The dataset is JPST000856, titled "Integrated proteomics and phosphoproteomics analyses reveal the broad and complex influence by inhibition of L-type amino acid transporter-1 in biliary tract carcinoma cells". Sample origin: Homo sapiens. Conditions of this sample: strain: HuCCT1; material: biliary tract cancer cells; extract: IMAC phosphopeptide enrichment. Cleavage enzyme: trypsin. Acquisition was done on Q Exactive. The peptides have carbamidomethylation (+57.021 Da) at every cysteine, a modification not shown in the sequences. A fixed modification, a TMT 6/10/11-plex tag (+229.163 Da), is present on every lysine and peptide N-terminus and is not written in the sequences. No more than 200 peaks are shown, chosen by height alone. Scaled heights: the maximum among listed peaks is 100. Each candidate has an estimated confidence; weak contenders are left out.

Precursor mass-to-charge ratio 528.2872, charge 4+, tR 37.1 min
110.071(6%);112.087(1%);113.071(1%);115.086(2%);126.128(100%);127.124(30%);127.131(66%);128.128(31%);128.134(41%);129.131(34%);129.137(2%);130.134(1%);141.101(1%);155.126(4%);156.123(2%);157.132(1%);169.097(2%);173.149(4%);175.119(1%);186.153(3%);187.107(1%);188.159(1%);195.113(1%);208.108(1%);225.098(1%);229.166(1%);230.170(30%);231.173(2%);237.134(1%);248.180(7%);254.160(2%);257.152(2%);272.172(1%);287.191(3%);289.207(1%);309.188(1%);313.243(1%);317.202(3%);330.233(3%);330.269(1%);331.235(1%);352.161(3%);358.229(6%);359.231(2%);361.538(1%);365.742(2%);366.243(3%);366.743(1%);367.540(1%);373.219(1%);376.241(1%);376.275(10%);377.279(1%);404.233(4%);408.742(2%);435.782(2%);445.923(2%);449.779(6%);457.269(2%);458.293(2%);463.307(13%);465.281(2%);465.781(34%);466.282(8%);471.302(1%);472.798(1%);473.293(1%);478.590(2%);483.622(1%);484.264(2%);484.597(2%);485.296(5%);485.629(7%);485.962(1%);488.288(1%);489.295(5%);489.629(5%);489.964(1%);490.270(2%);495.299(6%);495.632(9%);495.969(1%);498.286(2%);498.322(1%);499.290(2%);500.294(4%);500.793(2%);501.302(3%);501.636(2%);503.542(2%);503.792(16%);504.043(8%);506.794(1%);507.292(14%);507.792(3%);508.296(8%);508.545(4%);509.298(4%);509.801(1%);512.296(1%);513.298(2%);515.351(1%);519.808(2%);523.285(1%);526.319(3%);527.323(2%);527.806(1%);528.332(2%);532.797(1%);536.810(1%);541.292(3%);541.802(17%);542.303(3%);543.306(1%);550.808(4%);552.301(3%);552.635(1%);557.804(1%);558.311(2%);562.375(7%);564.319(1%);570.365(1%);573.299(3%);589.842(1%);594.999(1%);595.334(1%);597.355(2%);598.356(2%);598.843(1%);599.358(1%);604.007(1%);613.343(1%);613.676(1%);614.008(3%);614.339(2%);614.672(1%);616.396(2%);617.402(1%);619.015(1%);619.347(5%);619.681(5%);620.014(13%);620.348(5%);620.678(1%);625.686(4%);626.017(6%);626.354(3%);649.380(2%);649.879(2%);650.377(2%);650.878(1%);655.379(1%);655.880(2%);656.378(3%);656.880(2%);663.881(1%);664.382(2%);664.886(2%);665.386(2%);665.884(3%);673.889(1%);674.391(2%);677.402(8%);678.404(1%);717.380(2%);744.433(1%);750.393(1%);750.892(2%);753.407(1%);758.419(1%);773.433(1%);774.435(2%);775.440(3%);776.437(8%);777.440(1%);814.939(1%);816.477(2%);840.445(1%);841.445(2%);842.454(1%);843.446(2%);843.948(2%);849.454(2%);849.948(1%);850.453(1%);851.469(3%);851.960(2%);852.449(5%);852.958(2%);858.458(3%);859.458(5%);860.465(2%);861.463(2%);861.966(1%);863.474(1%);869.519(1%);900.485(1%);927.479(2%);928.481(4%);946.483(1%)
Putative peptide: SSHKDS(ph)PRDVSK
Confidence: near certain, 99%
PTMs: phosphorylation on S6 | Chemical formula: C78[13C]12H152N22[15N]3O30P | Calculated monoisotopic mass: 2109.1188 Da | Precursor mass error: +0.4 ppm | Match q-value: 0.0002 | Protein: U2 snRNP-associated SURP motif-containing protein (U2SURP, O15042) | Precursor neutral mass: 2109.120 Da
Annotation: 376.28 y(1); 463.31 y(2); 562.38 y(3); 677.40 y(4); 465.78 y(6)++; 317.20 b(1); 404.23 b(2); 541.29 b(3); 449.78 b(4)++; 507.29 b(5)++; 816.48 y(5)-NH3; 408.74 y(5)-NH3++; 457.27 y(6)-NH3++; 500.29 y(7)-H3PO4++; 557.80 y(8)-H3PO4++; 523.29 b(3)-H2O; 498.29 b(5)-H2O++; 541.80 b(6)-H3PO4++; 289.21 a(1); 376.24 a(2); 513.30 a(3); 503.79 p-H3PO4++++; 110.07 imm(H); 112.09 imm(R-NH3); 230.17 whole tag; 126.13 reporter ion; 127.12 reporter ion; 127.13 reporter ion; 128.13 reporter ion; 128.13 reporter ion; 129.13 reporter ion; 129.14 reporter ion; 130.13 reporter ion; 231.17 whole tag M+1; 377.28 y(1) M+1; 466.28 y(6)++ M+1; 500.79 y(7)-H3PO4++ M+1; 504.04 p-H3PO4++++ M+1; 507.79 b(5)++ M+1; 542.30 b(6)-H3PO4++ M+1; 678.40 y(4) M+1